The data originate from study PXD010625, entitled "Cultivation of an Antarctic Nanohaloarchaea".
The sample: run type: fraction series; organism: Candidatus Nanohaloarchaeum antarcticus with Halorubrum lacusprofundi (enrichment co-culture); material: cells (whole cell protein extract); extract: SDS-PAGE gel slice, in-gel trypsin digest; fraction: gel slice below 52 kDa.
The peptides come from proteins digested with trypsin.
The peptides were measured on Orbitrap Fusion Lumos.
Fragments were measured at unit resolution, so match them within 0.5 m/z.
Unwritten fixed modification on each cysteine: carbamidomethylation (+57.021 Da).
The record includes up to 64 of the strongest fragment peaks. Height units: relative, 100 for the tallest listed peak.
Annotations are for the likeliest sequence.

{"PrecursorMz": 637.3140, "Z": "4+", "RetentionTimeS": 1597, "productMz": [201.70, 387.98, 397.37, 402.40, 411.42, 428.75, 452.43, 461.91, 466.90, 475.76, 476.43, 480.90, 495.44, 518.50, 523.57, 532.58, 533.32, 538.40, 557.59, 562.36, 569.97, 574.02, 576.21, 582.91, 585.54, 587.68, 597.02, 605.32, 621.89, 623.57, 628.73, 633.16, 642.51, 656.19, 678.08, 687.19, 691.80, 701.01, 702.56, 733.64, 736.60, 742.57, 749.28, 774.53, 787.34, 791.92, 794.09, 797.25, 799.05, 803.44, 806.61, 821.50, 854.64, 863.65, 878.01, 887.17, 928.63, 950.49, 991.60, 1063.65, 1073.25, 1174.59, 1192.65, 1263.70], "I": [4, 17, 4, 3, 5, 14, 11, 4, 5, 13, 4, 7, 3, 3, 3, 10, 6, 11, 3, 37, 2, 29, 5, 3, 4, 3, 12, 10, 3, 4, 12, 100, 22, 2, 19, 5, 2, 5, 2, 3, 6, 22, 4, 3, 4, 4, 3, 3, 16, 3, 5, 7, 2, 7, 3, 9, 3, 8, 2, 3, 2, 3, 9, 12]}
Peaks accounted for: 402.40 is y3 +ARR | 201.70 is y3++ | 774.53 is y7 | 387.98 is y7++ | 480.90 is y9++ +AD | 538.40 is y10++ +D | 574.02 is y11++ +A | 642.51 is y12++ +H | 428.75 is y12+++ | 678.08 is y13++ +A | 452.43 is y13+++ | 742.57 is y14++ +E | 799.05 is y15++ +L | 863.65 is y16++ +E | 821.50 is b7 | 411.42 is b7++ | 950.49 is b8 +E | 475.76 is b8++ | 1063.65 is b9 +L | 532.58 is b9++ | 1192.65 is b10 +E | 597.02 is b10++ | 1263.70 is b11 +A | 701.01 is b12++ +H | 736.60 is b13++ +A | 794.09 is b14++ +D | 887.17 is b16++ +AD | 1073.25 is b20++ | 803.44 is b7-H2O | 1174.59 is b10-H2O | 633.16 is precursor-H2O++++
Candidate: EGDLRLHELEAHADADTAAEARR (confident)
Mods: none; Theoretical neutral mass: 2545.2269 Da; Share of listed intensity explained: 71%; Backbone bonds with an ion: 10 of 22; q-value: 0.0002